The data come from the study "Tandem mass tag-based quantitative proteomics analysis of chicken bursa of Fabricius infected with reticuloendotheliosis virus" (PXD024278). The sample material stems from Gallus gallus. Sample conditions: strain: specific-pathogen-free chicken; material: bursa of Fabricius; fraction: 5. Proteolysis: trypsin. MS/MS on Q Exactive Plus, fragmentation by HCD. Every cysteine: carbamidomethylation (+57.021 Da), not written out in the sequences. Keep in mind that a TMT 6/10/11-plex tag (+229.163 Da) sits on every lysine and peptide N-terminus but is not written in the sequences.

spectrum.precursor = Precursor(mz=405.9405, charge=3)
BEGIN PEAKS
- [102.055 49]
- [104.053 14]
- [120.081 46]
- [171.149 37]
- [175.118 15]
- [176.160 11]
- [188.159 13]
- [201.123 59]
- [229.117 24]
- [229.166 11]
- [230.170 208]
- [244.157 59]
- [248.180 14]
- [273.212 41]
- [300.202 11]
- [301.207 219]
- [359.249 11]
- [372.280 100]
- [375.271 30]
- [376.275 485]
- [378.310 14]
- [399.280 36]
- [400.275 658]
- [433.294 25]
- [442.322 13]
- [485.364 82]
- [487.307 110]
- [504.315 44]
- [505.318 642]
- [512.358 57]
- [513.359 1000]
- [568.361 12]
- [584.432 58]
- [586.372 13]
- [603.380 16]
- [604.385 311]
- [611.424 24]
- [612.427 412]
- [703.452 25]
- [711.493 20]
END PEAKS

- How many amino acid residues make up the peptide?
  7 amino acid residues.

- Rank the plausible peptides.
  AVLVVEK (99%)

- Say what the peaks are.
  513.359: b(3)+, 400.275: b(2)+, 505.318: y(2)+, 376.275: y(1)+, 612.427: b(4)+, 604.385: y(3)+, 301.207: b(1)+, 230.170: tag ion, 487.307: y(2)-H2O+, 372.280: a(2)+, 485.364: a(3)+, 244.157: y(2)-H2O++, 201.123: int VE-CO, 584.432: a(4)+, 102.055: imm(E), 273.212: a(1)+, 703.452: y(4)+, 229.117: int VE, 711.493: b(5)+, 586.372: y(3)-H2O+, 359.249: y(1)-NH3+

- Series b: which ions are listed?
  b1, b2, b3, b4 and b5.

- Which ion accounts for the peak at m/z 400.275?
  m/z 400.275 represents b(2)+, namely the first 2 residues (AV), charge 1+.

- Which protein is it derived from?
  Ganglioside GM2 activator (GM2A, A0A8V0Z086), residues 91 to 97; it is shared, with other genes numbering 1.

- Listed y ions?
  y1, y2, y3 and y4.